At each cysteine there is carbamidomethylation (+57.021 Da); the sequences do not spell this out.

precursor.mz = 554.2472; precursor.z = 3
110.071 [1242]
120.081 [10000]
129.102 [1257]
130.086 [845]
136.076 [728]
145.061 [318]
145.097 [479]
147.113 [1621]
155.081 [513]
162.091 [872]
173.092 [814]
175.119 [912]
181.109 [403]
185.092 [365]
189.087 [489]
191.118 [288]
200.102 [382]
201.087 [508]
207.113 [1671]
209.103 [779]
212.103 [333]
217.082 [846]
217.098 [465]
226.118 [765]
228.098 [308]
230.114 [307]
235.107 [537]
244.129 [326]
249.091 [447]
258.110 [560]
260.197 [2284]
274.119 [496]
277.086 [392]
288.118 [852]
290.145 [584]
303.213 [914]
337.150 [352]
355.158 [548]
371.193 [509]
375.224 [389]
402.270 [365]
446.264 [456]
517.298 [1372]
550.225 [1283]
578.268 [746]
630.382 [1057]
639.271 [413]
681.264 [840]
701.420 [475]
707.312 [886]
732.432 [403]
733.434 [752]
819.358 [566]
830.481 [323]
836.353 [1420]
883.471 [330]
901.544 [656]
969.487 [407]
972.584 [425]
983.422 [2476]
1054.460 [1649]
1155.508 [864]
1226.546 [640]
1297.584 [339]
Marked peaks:
120.08 → immonium F
129.10 → y1-H2O
130.09 → y1-NH3
145.10 → int(AT-CO)
147.11 → y1
155.08 → int(AT-H2O)
173.09 → int(AT)
189.09 → int(SE-CO)
201.09 → int(EA)
207.11 → a2
217.08 → int(SE)
217.10 → b2-H2O
226.12 → int(AAT-H2O)
235.11 → b2
244.13 → int(AAT)
288.12 → int(SEA)
303.21 → y2
578.27 → y4
707.31 → y5
836.35 → y6
983.42 → y7
1054.46 → y8
1155.51 → y9
1226.55 → y10
1297.58 → y11
Candidates:
1. FSEAATAFEECDRK [0.99]
Mods: only the fixed ones
Elemental formula: C70H105N19O26S
Calculated monoisotopic mass: 1659.7199 Da
Intensity explained: 57%
Bond coverage: 11 of 13
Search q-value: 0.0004
Neutral mass: 1659.720 Da
Stretches of unproven order: F1-S2, C11-D12

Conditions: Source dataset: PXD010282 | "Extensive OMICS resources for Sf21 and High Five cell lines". Species listed for the study: Spodoptera frugiperda and Trichoplusia ni. Sample conditions: strain: Sf21; material: cells; extract: tryptic peptides, high pH reversed-phase prefractionated; method: MaxQuant Andromeda peak list, HCD FTMS. The digestion used trypsin. Note that fragments of known charge are reported as if singly charged.